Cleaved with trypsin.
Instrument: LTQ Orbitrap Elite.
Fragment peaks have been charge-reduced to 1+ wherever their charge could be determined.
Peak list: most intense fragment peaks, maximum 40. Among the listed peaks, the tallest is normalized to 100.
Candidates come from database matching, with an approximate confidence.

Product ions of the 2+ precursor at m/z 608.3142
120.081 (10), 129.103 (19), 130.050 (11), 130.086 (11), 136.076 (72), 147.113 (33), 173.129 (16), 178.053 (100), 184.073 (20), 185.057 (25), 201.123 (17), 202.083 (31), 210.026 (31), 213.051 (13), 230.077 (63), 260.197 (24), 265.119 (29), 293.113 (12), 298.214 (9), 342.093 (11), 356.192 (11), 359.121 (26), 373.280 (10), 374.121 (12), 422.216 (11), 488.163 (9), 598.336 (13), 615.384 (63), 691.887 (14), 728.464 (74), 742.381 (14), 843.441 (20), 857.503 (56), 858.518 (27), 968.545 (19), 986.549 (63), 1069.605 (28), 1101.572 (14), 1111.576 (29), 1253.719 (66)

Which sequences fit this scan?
{"NDEELNQLLK": "99%"}

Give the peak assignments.
129.103 is y1-H2O | 130.086 is y1-NH3 | 147.113 is y1 | 202.083 is a2 | 213.051 is b2-NH3 | 230.077 is b2 | 260.197 is y2 | 342.093 is b3-NH3 | 356.192 is LNQ internal | 359.121 is b3 | 373.280 is y3 | 374.121 is DEE internal | 488.163 is b4 | 615.384 is y5 | 728.464 is y6 | 857.503 is y7 | 968.545 is y8-H2O | 986.549 is y8 | 1101.572 is y9

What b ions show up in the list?
b2, b3 and b4.